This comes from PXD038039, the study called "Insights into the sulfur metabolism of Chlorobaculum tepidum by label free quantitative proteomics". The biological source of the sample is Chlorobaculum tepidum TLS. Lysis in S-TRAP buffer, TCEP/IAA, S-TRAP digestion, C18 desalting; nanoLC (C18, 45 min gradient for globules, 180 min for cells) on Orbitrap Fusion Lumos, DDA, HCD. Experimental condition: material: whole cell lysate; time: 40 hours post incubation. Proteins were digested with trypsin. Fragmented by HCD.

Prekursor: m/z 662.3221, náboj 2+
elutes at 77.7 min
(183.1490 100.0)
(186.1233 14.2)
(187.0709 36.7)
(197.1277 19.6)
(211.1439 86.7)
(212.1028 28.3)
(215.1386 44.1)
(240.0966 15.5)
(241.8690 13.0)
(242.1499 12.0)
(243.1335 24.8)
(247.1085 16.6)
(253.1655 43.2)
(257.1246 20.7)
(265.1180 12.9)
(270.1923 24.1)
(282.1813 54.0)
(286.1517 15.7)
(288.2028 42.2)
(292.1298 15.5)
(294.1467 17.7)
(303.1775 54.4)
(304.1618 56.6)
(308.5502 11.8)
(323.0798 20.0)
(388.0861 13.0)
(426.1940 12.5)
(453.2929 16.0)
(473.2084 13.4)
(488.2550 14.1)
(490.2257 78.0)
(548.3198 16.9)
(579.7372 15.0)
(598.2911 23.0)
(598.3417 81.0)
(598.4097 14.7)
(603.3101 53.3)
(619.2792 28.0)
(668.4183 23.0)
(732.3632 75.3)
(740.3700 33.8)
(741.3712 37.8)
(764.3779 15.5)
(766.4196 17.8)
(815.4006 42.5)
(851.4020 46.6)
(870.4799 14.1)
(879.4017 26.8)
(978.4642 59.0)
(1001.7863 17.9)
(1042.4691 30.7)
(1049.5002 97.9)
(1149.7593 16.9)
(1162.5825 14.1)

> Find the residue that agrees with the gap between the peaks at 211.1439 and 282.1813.
Measured gap 71.0374 versus residue mass 71.0371: a match to alanine (A).

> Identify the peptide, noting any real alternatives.
PLAYM(+15.99)LSNDGAR, secure

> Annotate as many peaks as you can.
{"183.1490": "a2", "211.1439": "b2", "282.1813": "b3", "286.1517": "y3-NH3", "303.1775": "y3", "619.2792": "y6", "732.3632": "y7", "815.4006": "y8-CH4SO", "879.4017": "y8", "978.4642": "y9-CH4SO", "1042.4691": "y9", "1049.5002": "y10-CH4SO", "1162.5825": "y11-CH4SO"}

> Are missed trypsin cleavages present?
No site was missed.